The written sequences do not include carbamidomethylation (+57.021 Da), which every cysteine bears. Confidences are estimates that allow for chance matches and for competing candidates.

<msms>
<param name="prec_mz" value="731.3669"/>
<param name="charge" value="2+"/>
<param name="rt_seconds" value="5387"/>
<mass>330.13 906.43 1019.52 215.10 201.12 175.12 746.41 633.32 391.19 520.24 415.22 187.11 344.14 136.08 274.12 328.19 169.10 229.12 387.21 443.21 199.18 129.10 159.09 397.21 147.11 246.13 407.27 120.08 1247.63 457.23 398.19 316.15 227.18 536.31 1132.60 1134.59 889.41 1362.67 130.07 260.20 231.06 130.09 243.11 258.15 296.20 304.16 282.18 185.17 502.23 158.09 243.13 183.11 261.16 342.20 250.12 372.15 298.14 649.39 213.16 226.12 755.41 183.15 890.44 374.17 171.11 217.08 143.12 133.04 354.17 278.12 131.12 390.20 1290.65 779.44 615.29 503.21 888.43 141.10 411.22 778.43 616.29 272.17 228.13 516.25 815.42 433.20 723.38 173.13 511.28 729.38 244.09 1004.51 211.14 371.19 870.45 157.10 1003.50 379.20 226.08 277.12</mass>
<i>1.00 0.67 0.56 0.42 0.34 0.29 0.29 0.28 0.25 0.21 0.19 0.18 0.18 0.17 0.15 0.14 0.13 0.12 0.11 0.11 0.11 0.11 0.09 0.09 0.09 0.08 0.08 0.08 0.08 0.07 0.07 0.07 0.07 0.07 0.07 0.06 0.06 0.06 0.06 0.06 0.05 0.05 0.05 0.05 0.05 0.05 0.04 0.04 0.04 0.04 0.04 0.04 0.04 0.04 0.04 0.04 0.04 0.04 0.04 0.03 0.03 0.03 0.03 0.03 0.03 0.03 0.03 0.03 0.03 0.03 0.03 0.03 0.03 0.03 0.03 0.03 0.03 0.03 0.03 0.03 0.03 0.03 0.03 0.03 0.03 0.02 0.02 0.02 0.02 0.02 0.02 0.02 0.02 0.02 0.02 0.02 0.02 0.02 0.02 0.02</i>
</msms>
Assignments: 175.12 = y1 +R | 304.16 = y2 +E | 391.19 = y3 +S | 520.24 = y4 +E | 633.32 = y5 +L | 746.41 = y6 +L | 906.43 = y7 +C | 1019.52 = y8 +L | 1132.60 = y9 +I | 1247.63 = y10 +D | 1362.67 = y11 +D | 215.10 = b2 +VD | 330.13 = b3 +D | 443.21 = b4 +I | 158.09 = y1-NH3 | 374.17 = y3-NH3 | 502.23 = y4-H2O | 503.21 = y4-NH3 | 616.29 = y5-NH3 | 729.38 = y6-NH3 | 888.43 = y7-H2O | 889.41 = y7-NH3 | 187.11 = a2 | 415.22 = a4 | 199.18 = int IL-CO | 201.12 = int DI-CO | 217.08 = int ES | 227.18 = int IL | 229.12 = int DI | 231.06 = int DD | 243.13 = int LE | 246.13 = int LC-CO | 274.12 = int LC | 342.20 = int DIL | 344.14 = int DDI | 387.21 = int ILC | 457.23 = int DDIL | 516.25 = int CLLE | 133.04 = imm(C(cam))
Candidates, best first:
* VDDILCLLESER	0.99
Calculated mass: 1460.7181 Da
Precursor error: +0.8 ppm
Explained intensity: 70%
Cleavages seen: 11 of 11
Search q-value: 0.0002
From protein: Uncharacterized protein (KXV57_009310, A0A229W8L4)
Position in protein: 95-106
Observed mass: 1460.719 Da
Looks chimeric with: VDLLNQEIEFLK, charge 2, m/z 730.90; its peaks: 147.11 = y1 | 260.20 = y2 | 328.19 = b3 | 407.27 = y3 | 536.31 = y4 | 649.39 = y5 | 778.43 = y6

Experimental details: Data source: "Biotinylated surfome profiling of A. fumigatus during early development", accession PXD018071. Sample source (organism): Aspergillus fumigatus CEA10. Sample conditions: strain: CEA10; extract: SDS buffer extract. The peptides come from proteins digested with trypsin. Instrument of acquisition: Q Exactive HF.